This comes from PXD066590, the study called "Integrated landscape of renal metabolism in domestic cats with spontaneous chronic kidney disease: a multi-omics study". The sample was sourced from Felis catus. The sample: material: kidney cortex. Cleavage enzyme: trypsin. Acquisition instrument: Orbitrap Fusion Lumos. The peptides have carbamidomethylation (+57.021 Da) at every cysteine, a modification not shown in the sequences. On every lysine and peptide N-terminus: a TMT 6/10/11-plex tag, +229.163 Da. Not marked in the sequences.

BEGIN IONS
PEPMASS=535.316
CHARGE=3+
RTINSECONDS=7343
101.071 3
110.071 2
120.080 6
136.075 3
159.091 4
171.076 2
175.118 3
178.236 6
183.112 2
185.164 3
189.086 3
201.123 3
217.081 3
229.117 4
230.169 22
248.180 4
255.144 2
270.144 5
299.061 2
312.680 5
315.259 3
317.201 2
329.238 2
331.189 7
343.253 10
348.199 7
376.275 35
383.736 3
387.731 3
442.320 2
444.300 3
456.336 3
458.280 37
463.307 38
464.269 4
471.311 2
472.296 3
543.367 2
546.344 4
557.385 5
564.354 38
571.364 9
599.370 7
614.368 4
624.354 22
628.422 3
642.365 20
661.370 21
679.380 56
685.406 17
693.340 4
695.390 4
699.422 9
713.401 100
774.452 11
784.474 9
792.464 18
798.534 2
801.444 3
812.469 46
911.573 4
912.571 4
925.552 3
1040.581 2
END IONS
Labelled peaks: 171.076 int. TS-18, 189.086 int. TS, 201.123 int. LD-28, 217.081 int. DT, 229.117 int. LD, 230.169 cleaved tag, 315.259 a1, 331.189 y4-18^2, 343.253 b1, 376.275 y1, 387.731 y5-18^2, 458.280 b2, 463.307 y2, 546.344 y3-18, 564.354 y3, 614.368 a4, 624.354 b4-18, 642.365 b4, 661.370 y4-18, 679.380 y4, 685.406 a5, 695.390 b5-18, 713.401 b5, 774.452 y5-18, 784.474 a6, 792.464 y5, 812.469 b6, 925.552 b7, 1040.581 b8
Top candidate: LDPSAVLDTSK
Match probability: 99%
Modified residues: only the fixed ones | Formula: C65[13C]8H124N14[15N]2O23